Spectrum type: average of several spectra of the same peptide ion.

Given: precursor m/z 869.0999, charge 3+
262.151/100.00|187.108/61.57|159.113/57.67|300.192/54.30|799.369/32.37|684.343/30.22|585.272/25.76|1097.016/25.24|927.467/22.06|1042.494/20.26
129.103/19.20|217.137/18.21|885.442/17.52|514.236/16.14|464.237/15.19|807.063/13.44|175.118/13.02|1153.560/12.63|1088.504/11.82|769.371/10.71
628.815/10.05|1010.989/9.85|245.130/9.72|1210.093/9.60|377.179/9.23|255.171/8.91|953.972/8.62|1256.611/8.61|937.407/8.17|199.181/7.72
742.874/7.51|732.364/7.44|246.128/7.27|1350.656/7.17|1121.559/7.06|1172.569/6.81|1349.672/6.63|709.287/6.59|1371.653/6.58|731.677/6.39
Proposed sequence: SVLLGDNHGLDIDTLDKDVAHDSR
Match probability: 0.99
Next best: -
Interpreted peaks: {"159.113": "a2", "175.118": "y1", "187.108": "b2", "262.151": "y2", "300.192": "b3", "377.179": "y3", "464.237": "y8^2+", "514.236": "y4", "585.272": "y5", "628.815": "y11^2+", "684.343": "y6", "742.874": "y13^2+", "769.371": "y21^3+", "799.369": "y7", "807.063": "y22^3+", "885.442": "y16^2+", "927.467": "y8", "953.972": "y17^2+", "1042.494": "y9", "1088.504": "y20-NH3^2+", "1097.016": "y20^2+", "1121.559": "b11", "1153.560": "y21^2+", "1172.569": "b22^2+", "1210.093": "y22^2+", "1256.611": "y11", "1349.672": "b13", "1350.656": "b13 isotope", "1371.653": "y12"}

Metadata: The sample analysed here came from Escherichia coli. Fragmentation by HCD.